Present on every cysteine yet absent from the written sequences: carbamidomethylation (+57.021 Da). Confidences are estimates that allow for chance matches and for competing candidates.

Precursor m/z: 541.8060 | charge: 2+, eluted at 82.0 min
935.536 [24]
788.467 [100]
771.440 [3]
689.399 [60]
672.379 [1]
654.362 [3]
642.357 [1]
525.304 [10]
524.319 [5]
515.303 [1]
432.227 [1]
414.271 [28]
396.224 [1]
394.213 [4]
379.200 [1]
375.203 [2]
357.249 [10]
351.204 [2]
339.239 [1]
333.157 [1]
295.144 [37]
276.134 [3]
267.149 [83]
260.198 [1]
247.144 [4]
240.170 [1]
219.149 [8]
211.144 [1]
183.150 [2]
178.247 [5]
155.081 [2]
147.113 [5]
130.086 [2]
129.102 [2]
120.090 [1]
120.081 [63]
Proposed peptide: FFVFQGPIK
Estimated confidence: 0.99
Alternative assignments: none
Mods: none
Theoretical neutral mass: 1081.5961 Da
Backbone bonds with an ion: 7 of 8
Measured neutral mass: 1081.597 Da
Residues the ladder does not order: F4-Q5
Assignments:
935.536 [24] y8
788.467 [100] y7
771.440 [3] y7-NH3
689.399 [60] y6
672.379 [1] none
654.362 [3] none
642.357 [1] none
525.304 [10] y5-NH3
524.319 [5] none
515.303 [1] none
432.227 [1] VFQG internal
414.271 [28] y4
396.224 [1] QGPI internal
394.213 [4] b3
379.200 [1] none
375.203 [2] VFQ internal
357.249 [10] y3
351.204 [2] none
339.239 [1] y3-H2O
333.157 [1] FQG internal
295.144 [37] b2
276.134 [3] FQ internal
267.149 [83] a2
260.198 [1] y2
247.144 [4] FV internal
240.170 [1] none
219.149 [8] FV-CO internal
211.144 [1] PI internal
183.150 [2] PI-CO internal
178.247 [5] none
155.081 [2] GP internal
147.113 [5] y1
130.086 [2] y1-NH3
129.102 [2] y1-H2O
120.090 [1] none
120.081 [63] Imm-F

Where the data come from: organism=Moorella thermoacetica ATCC 39073. Digestion protease: trypsin. Instrument = Orbitrap Fusion Lumos; fragmentation = HCD.